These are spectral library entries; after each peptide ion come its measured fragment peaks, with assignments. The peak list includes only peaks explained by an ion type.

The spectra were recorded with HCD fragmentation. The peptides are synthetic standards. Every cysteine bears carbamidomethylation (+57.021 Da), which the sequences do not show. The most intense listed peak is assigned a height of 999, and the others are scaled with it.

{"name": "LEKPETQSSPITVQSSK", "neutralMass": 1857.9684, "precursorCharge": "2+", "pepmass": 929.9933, "mz_array": [129.102,215.139,234.145,240.133,243.133,258.143,321.177,371.229,432.209,449.236,456.208,548.305,597.323,649.350,735.872,736.374,744.881,799.921,800.419,808.929,826.429,859.489,920.975,946.514,1000.491,1033.553,1144.584,1161.613,1210.637,1262.652,1391.709,1392.706,1470.728,1488.752,1538.809], "intensity_array": [851,51,75,94,101,56,150,108,32,249,28,81,59,163,51,51,452,45,77,795,87,220,215,113,97,213,35,85,70,163,37,51,31,999,50], "ann": ["y1-H2O+","a2+","y2+","internal-EK-H2O","b2+","internal-EK","y3+","b3+","y4-NH3+","y4+","internal-PETQ","y5+","b5+","y6+","y14-H2O++","y14-NH3++","y14++","y15-H2O++","y15-NH3++","y15++","b7+","y8+","precursor-H2O++","y9+","b9+","y10+","y11-NH3+","y11+","b11+","y12+","y13+","y13+ iso1","y14-H2O+","y14+","b14+"]}
Chance of being right: 99%

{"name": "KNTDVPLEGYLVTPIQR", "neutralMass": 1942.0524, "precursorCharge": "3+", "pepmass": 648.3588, "mz_array": [136.076,173.128,175.119,183.149,185.165,193.097,201.123,211.144,213.160,216.099,221.092,226.119,243.146,257.161,286.151,303.177,307.685,328.174,331.124,334.176,339.202,340.186,397.209,416.262,430.193,441.209,459.221,477.747,496.289,513.315,530.294,540.278,541.263,558.288,560.274,596.352,597.342,614.362,695.421,713.430,768.425,826.516,897.466,936.480,937.470,954.489,989.581,1046.598,1117.552,1175.648,1230.631], "intensity_array": [961,53,256,252,87,112,78,174,68,55,57,45,72,180,158,88,40,101,47,41,79,170,114,90,45,49,120,49,198,835,67,90,68,619,79,102,92,893,62,999,169,400,64,42,48,333,54,114,171,50,45], "ann": ["imm Y","internal-VT-CO","y1+","internal-PL-CO","internal-LV-CO","internal-GY-CO","internal-VT","internal-PL","internal-LV","internal-NT","internal-GY","b2-NH3+","b2+","y4++","y2-NH3+","y2+","y5++","b6++","internal-NTD","internal-GYL","internal-PIQ","internal-PLE","internal-PLEG","y3+","internal-NTDV","b4-H2O+","b4+","b9++","y4-NH3+","y4+","a5+","b5-H2O+","b5-NH3+","b5+","internal-PLEGY","y5-H2O+","y5-NH3+","y5+","y6-H2O+","y6+","b7+","y7+","b8+","b9-H2O+","b9-NH3+","b9+","y8+","y9+","b10+","y10+","b11+"]}
Chance of being right: 99%

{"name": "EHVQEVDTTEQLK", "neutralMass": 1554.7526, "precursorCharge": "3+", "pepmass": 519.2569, "mz_array": [147.113,189.086,215.102,217.080,260.195,267.108,303.138,309.675,312.141,351.192,352.670,353.164,360.197,361.675,366.174,388.254,408.708,417.715,419.185,458.241,460.708,467.249,469.707,476.222,494.233,511.232,513.253,517.296,605.262,618.344,623.276,704.334,719.393,722.346,816.406,819.359,834.417,837.364,938.417], "intensity_array": [67,37,56,50,35,53,39,61,145,42,40,26,136,146,52,35,138,100,117,44,42,49,112,39,136,77,999,231,117,377,908,40,456,168,234,44,889,177,33], "ann": ["y1+","internal-DT-CO","internal-VD","internal-DT","y2+","b2+","b5-H2O++","y5++","b5++","y6-H2O++","b6-H2O++","b6-NH3++","y6++","b6++","b3+","y3+","y7-H2O++","y7++","b7++","y8-H2O++","b8-H2O++","y8++","b8++","b4-H2O+","b4+","b9-H2O++","precursor-H2O+++","y4+","b5-H2O+","y5+","b5+","b6-H2O+","y6+","b6+","y7-H2O+","b7-H2O+","y7+","b7+","b8+"]}
Chance of being right: 99%

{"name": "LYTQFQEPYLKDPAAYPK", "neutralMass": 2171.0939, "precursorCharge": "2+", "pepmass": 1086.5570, "mz_array": [226.154,244.165,249.158,277.154,407.230,478.265,488.248,506.259,625.336,635.321,646.356,653.330,761.382,781.394,833.933,883.442,889.478,892.414,893.412,897.961,898.458,910.436,948.483,956.475,964.976,1002.567,1077.554,1078.038,1170.553,1262.682,1283.641,1391.724,1411.744,1519.791,1526.754,1666.862,1765.883,1928.954,1929.943], "intensity_array": [62,607,27,30,169,61,25,27,30,35,999,84,126,82,76,44,55,61,63,48,63,216,191,32,70,40,183,322,46,423,50,92,30,68,478,42,68,119,169], "ann": ["y2-H2O+","y2+","a2+","b2+","y3+","y4+","b4-H2O+","b4+","a5+","b5-H2O+","y6+","b5+","y7+","b6+","y14++","b15++","y8+","b7-H2O+","b7-NH3+","y15++","y15++ iso1","b7+","y16++","b16-NH3++","b16++","y9+","precursor-H2O++","precursor-NH3++","b9+","y11+","b10+","y12+","b11+","y13+","b12+","y14+","b15+","b16+","b16+ iso1"]}
Chance of being right: 99%

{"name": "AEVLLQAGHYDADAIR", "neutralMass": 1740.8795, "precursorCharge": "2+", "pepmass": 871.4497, "mz_array": [175.119,201.087,300.155,355.234,359.239,385.246,413.239,498.327,526.325,545.305,600.283,654.380,660.329,665.328,721.875,725.418,771.408,771.908,823.395,862.442,862.943,919.500,960.451,1017.473,1082.566,1088.511,1197.587,1198.586,1199.553,1216.569,1329.653,1383.661,1442.736], "intensity_array": [338,151,560,92,425,95,624,123,398,325,118,165,92,464,377,128,354,389,335,433,537,121,421,999,128,827,161,168,141,543,346,228,124], "ann": ["y1+","b2+","b3+","internal-LLQ","y3+","a4+","b4+","a5+","b5+","y5+","y11-NH3++","b6+","y6+","y12++","y13++","b7+","y14++","y14++ iso1","y7+","precursor-H2O++","precursor-NH3++","b9+","y8+","y9+","b10+","y10+","b11+","b11+ iso1","y11-NH3+","y11+","y12+","b13+","y13+"]}
Chance of being right: 99%

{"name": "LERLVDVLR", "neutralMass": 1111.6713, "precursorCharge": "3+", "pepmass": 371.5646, "mz_array": [158.093,175.119,187.108,194.140,200.121,215.103,215.139,243.134,256.663,271.177,286.151,288.203,363.711,387.272,399.235,435.780,484.287,484.325,491.296,498.304,500.301,502.299,512.320,583.397,601.367,611.391,714.453,726.415,825.484], "intensity_array": [11,77,27,13,13,22,45,22,28,21,11,174,38,197,74,232,34,35,139,27,999,467,149,13,32,34,13,84,15], "ann": ["y1-NH3+","y1+","internal-VD-CO","y3++","b3++","internal-VD","a2+","b2+","b4++","y2-NH3+","internal-ER","y2+","b6++","y3+","b3+","y7++","y4-H2O+","a4+","y8-H2O++","internal-ERLV","y8++","y4+","b4+","a5+","y5+","b5+","y6+","b6+","b7+"]}
Chance of being right: 99%